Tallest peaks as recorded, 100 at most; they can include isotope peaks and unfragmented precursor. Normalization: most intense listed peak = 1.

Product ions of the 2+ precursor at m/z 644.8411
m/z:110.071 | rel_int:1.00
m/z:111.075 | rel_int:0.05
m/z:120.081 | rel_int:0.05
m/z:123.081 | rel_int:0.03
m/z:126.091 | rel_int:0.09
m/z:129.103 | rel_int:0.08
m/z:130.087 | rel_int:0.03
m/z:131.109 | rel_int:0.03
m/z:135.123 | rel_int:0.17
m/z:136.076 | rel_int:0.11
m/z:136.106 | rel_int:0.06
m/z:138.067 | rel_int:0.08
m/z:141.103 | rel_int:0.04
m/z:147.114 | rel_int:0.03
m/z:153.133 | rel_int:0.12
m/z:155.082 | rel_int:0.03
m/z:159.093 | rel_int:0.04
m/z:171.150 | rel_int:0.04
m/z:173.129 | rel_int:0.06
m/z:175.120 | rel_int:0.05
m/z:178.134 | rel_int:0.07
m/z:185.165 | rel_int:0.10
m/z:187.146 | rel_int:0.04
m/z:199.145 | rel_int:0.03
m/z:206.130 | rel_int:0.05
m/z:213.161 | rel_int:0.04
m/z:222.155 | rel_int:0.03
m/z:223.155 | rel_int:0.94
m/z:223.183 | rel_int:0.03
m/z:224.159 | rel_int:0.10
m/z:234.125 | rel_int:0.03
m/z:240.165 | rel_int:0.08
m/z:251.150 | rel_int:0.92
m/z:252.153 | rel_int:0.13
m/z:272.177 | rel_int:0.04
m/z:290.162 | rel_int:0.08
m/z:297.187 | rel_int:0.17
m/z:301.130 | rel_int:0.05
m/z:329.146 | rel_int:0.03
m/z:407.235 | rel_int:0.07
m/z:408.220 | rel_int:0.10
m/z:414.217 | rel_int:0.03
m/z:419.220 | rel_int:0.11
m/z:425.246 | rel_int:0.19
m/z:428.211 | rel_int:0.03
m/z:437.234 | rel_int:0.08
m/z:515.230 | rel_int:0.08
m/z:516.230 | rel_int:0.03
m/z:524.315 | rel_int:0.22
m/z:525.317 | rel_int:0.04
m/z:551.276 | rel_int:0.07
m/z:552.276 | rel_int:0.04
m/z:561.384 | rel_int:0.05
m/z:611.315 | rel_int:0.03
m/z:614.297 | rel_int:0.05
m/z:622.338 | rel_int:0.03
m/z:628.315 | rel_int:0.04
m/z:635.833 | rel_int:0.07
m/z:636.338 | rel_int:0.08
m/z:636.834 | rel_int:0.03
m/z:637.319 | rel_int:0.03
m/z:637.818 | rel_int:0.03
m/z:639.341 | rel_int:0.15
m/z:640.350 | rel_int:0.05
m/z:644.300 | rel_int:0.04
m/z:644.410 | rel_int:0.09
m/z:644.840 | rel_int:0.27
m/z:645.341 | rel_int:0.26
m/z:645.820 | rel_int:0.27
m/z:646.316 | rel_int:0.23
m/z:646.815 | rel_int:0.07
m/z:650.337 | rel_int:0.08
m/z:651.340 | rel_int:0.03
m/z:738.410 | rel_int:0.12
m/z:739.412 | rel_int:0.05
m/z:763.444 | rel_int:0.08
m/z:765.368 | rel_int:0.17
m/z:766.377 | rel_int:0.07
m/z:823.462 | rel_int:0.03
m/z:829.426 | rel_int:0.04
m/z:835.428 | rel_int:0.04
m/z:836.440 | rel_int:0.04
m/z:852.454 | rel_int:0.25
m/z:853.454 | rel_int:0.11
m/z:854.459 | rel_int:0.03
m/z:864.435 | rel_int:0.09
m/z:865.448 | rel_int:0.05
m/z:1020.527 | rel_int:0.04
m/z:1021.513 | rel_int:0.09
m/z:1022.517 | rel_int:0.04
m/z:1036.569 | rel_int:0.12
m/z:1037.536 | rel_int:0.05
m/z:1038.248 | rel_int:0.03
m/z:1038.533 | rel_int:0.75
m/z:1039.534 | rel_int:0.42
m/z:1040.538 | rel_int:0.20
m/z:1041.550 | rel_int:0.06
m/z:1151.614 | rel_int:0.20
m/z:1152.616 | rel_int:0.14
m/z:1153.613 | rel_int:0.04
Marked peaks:
m/z 153.133: y1
m/z 240.165: y2
m/z 297.187: y3
m/z 425.246: y4
m/z 524.315: y5
m/z 639.341: y6
m/z 738.410: y7
m/z 852.454: y8
m/z 1038.533: y9
m/z 1151.614: y10
m/z 251.150: b2
m/z 437.234: b3
m/z 551.276: b4
m/z 650.337: b5
m/z 765.368: b6
m/z 864.435: b7
m/z 135.123: y1-H2O
m/z 136.106: y1-NH3
m/z 222.155: y2-H2O
m/z 407.235: y4-H2O
m/z 408.220: y4-NH3
m/z 835.428: y8-NH3
m/z 1020.527: y9-H2O
m/z 1021.513: y9-NH3
m/z 419.220: b3-H2O
m/z 223.155: a2
m/z 836.440: a7
m/z 635.833: prec-H2O^2
m/z 644.840: prec^2
m/z 301.130: int(WN)
m/z 329.146: int(NVD)
m/z 414.217: int(LWN)
m/z 428.211: int(NVDV)
m/z 515.230: int(WNVD)
m/z 110.071: imm H
m/z 159.093: imm W
m/z 111.075: imm H iso1
m/z 224.159: a2 iso1
m/z 252.153: b2 iso1
m/z 516.230: int(WNVD) iso1
m/z 525.317: y5 iso1
m/z 552.276: b4 iso1
m/z 636.338: prec-H2O^2 iso1
m/z 636.834: prec-H2O^2 iso2
m/z 640.350: y6 iso1
m/z 645.341: prec^2 iso1
m/z 651.340: b5 iso1
m/z 739.412: y7 iso1
m/z 766.377: b6 iso1
m/z 853.454: y8 iso1
m/z 854.459: y8 iso2
m/z 1022.517: y9-NH3 iso1
m/z 1039.534: y9 iso1
m/z 1040.538: y9 iso2
m/z 1041.550: y9 iso3
m/z 1152.616: y10 iso1
m/z 1153.613: y10 iso2
ID: HLWNVDVQGSK[+6.0201] [very high]
Modified residues: a heavy SILAC label on K11
Explained intensity: 77%
Cleavages seen: 10 of 10
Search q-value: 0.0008
Protein match: Argininosuccinate lyase (Asl, Q91YI0)
Location: 33-43
Measured neutral mass: 1287.668 Da

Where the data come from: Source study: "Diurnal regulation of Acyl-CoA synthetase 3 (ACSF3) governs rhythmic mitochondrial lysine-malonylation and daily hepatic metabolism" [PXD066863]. Species: Mus musculus. The study asks how the mitochondrial enzyme ACSF3 drives daily rhythms of protein lysine malonylation and hepatic metabolism. Livers from control shRNA and Acsf3 knockdown mice were collected around the clock, spiked with a common heavy SILAC liver reference, and malonylated peptides were enriched and quantified. Sample conditions: material: liver; genotype: Acsf3 knockdown (sh-Acsf3); time: 21 hour; extract: anti-malonyl-lysine antibody enrichment; spike-in: heavy SILAC liver reference mix. Protein digestion was performed with trypsin. Measured on Orbitrap Exploris 480 (HCD).